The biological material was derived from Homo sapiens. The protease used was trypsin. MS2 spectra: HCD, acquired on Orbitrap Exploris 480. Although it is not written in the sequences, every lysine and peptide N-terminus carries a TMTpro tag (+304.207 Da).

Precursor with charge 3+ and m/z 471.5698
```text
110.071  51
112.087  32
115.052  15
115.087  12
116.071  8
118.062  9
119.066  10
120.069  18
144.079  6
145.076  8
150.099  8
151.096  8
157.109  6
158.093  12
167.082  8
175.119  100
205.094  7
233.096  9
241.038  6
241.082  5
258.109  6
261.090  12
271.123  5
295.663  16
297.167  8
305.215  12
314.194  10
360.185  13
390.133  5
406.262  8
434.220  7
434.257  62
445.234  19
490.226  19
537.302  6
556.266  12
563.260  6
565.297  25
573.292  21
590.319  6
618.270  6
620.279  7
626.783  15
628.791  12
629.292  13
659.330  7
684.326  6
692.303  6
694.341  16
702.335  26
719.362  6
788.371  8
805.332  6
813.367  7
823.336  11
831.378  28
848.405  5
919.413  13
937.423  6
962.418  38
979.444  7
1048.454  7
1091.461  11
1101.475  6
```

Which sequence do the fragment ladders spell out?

Neutral mass 1411.688 Da (precursor m/z 471.5698, 3+).

y ladder, read from the C-terminal end, beginning with water plus a proton (19.018):
y1 175.119: +156.101 = R
y(n) 590.319: +415.200 = a gap, left open
y(n) 719.362: +129.043 = E
y(n) 848.405: +129.043 = E
y(n) 979.444: +131.039 = M
Interval from the last y ion to the full peptide (MH+): 433.25 = E with the terminal +304.21

b ladder, read from the N-terminal end, beginning with a proton (1.007):
b1 434.257: +433.250 = E with the terminal +304.21
b2 565.297: +131.040 = M
b3 694.341: +129.044 = E

Putting the steps together: EMEE[gap 415.200]R. This is not a full sequence.

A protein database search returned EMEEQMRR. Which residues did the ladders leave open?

415.200 = QMR (calculated 415.200)
The whole peptide comes to 1411.687 Da, against 1411.688 measured.

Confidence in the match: 0.99
Marked peaks:
ion	m/z
y1	175.119
y4	590.319
y4^2+	295.663
y5	719.362
y5^2+	360.185
y6	848.405
y7	979.444
y7^2+	490.226
b1	434.257
b2	565.297
b3	694.341
y1-18	157.109
y1-17	158.093
y2-17	314.194
y3-17	445.234
y4-17	573.292
y5-17	702.335
y6-17	831.378
y7-17	962.418
a1	406.262
a2	537.302
int(ME-28)	233.096
int(EQ)	258.109
int(ME)	261.090
int(MEE)	390.133
Imm-R-17	112.087
cleaved tag	305.215